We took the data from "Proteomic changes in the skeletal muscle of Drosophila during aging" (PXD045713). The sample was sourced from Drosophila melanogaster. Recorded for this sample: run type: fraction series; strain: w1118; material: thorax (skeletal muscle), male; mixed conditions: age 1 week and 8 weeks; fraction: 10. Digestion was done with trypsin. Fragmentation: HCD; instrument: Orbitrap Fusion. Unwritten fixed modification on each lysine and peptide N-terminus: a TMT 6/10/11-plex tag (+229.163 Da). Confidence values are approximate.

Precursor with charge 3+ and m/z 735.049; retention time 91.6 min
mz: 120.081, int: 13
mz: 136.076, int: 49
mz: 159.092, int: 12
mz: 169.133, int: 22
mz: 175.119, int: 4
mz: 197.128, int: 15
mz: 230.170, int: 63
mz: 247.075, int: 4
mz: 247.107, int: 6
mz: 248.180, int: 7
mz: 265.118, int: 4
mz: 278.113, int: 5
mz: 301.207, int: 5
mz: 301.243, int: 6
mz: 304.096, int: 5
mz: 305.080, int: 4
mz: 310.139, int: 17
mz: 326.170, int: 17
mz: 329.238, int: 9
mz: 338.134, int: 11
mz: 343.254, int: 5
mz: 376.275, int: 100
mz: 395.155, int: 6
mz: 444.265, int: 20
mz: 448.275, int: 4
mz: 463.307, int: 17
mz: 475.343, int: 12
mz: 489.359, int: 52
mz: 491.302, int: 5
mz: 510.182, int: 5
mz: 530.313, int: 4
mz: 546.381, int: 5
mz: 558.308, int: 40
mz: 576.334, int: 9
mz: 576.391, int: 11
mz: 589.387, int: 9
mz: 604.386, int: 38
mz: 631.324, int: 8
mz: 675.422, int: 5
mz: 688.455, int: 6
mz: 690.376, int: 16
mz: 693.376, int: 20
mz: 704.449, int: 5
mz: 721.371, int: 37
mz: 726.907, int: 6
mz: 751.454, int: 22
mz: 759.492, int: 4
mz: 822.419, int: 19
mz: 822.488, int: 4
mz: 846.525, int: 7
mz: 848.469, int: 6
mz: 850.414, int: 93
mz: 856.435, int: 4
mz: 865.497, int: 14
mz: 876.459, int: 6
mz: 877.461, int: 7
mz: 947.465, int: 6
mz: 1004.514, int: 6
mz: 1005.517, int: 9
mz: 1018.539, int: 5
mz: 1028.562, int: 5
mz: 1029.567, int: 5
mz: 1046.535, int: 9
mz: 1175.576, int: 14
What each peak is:
y1 376.275
b5 850.414
intact tag 230.170
y2 489.359
imm Y 136.076
b3 558.308
y3 604.386
b4 721.371
internal PV-CO 169.133
y4 751.454
a4 693.376
b2 444.265
a5 822.419
internal EPV 326.170
internal PV 197.128
y5 865.497
b8 1175.576
imm F 120.081
b1 329.238
b7 1046.535
b6 947.465
y5-NH3 848.469
a1 301.243
y6+i 1029.567
internal NY 278.113
y6 1028.562
a7 1018.539
a3 530.313
Ranked matches:
1. VDNYEPVEYNFDIK (very strong)
Formula: C96[13C]8H153N19[15N]2O31
Theoretical neutral mass: 2202.1250 Da
Bond coverage: 13 of 13
Residues whose order the peaks leave open: none